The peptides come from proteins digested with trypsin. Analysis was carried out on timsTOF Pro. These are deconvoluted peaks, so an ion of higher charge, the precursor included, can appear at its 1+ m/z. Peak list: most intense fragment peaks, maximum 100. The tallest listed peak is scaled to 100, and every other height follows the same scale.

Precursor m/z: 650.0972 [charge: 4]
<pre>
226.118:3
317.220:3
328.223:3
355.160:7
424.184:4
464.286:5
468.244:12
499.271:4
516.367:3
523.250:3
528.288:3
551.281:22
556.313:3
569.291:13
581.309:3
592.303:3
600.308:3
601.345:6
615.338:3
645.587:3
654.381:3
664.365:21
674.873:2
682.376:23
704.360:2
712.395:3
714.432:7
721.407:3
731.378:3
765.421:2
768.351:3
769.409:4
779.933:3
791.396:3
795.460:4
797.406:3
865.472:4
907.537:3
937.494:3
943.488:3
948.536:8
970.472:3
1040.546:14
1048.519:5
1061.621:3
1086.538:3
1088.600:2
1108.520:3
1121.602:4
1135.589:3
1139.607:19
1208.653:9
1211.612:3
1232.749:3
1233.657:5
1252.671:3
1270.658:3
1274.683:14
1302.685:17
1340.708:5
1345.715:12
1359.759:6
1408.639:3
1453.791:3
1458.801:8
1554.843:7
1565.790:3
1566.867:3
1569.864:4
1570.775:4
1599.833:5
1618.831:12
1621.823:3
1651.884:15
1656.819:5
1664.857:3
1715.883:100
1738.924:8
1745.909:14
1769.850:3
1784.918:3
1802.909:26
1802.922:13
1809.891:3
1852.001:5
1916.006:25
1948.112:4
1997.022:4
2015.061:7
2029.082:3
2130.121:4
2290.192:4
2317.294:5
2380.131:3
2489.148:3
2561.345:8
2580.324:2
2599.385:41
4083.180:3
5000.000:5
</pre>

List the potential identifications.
{"PQEITLLSPC[+57.0215]LHM[+15.9949]LPHLHFGLK": 0.99}

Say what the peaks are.
317.22 y3
464.29 y4
601.35 y5
714.43 y6
948.54 y8
1061.62 y9
1208.65 y10
1345.72 y11
1458.80 y12
1618.83 y13
1715.88 y14
1802.92 y15
1916.01 y16
2029.08 y17
2130.12 y18
226.12 b2
355.16 b3
468.24 b4
569.29 b5
682.38 b6
795.46 b7
1997.02 b17
1554.84 y13-CH4SO
1651.88 y14-CH4SO
1738.92 y15-CH4SO
1784.92 y15-H2O
1852.00 y16-CH4SO
551.28 b5-H2O
664.37 b6-H2O
865.47 b8-NH3
654.38 a6
328.22 int. ITL
768.35 int. PC[+57.0215]LHM[+15.9949]L